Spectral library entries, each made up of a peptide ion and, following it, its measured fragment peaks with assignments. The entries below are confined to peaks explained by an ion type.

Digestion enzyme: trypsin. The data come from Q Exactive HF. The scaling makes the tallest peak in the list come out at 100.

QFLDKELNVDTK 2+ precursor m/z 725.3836
101.07	10	a1
120.08	17	immonium F
129.10	72	y1-18
130.09	23	y1-17
147.11	46	y1
230.15	18	y2-18
248.14	26	a2
248.16	100	y2
258.12	20	b2-18
276.13	19	b2
363.19	26	y3
371.21	9	b3-18
389.22	10	b3
462.26	11	y4
486.24	22	b4-18
576.30	20	y5
689.38	21	y6
716.37	50	precursor-18^2+
716.87	53	precursor-17^2+
744.36	12	b6-17
818.42	24	y7
946.52	19	y8
971.49	9	b8-17
1061.54	30	y9
1174.62	27	y10
1184.59	11	b10-18
1185.59	15	b10-17
Conf.: 99%

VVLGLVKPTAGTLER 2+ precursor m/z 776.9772
171.15	16	a2
175.12	17	y1
199.14	24	b2
270.18	15	int(VLG)
284.20	16	int(LGL)
304.17	11	y2
369.25	26	b4
383.26	23	int(VLGL)
417.25	14	y3
454.34	13	a5
482.33	25	b5
486.77	13	y9^2+
500.29	13	y4-18
518.30	7	y4
621.36	12	y12^2+
677.90	15	y13^2+
844.45	100	y8
972.54	40	y9
1071.61	33	y10
1241.73	15	y12
1354.80	10	y13
Conf.: 99%

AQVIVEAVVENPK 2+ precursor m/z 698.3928
101.07	7	immonium Q
129.10	21	y1-18
147.11	13	y1
183.08	25	b2-17
200.10	100	b2
244.16	15	y2
299.17	56	b3
300.16	8	int(VEA)
358.21	16	y3
399.23	10	int(VEAV)
412.25	7	b4
487.25	12	y4
586.32	16	y5
685.38	9	y6
756.42	16	y7
885.47	21	y8
984.54	32	y9
1097.62	22	y10
1196.68	16	y11
Conf.: 99%

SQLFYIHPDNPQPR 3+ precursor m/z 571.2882
110.07	66	immonium H
120.08	44	immonium F
136.08	62	immonium Y
175.12	13	y1
199.07	10	b2-17
216.10	62	b2
255.14	7	y2-17
272.17	7	y2
329.19	9	b3
412.21	9	y7^2+
414.21	10	int(YIH)
424.22	12	int(LFY)
471.73	14	y8-18^2+
480.74	24	y8^2+
497.28	13	y4
561.28	6	int(FYIH)
611.32	32	y5
618.81	11	y10^2+
692.34	10	y11^2+
726.35	9	y6
748.88	8	y12^2+
823.40	100	y7
960.46	26	y8
Conf.: 99%

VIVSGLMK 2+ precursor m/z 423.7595
104.05	5	immonium M
129.10	14	y1-18
130.09	5	y1-17
143.12	3	int(GL-28)
147.11	15	y1
159.11	2	int(VS-28)
171.11	2	int(GL)
185.16	100	a2
187.11	3	int(VS)
213.16	26	b2
226.12	8	int(VSG-18)
244.13	10	int(VSG)
258.14	15	int(SGL)
260.14	4	y2-18
278.15	32	y2
357.21	14	int(IVSG)
389.18	7	int(SGLM)
391.24	4	y3
448.26	12	y4
535.29	30	y5
616.34	3	y6-18
634.36	77	y6
747.44	13	y7
Conf.: 99%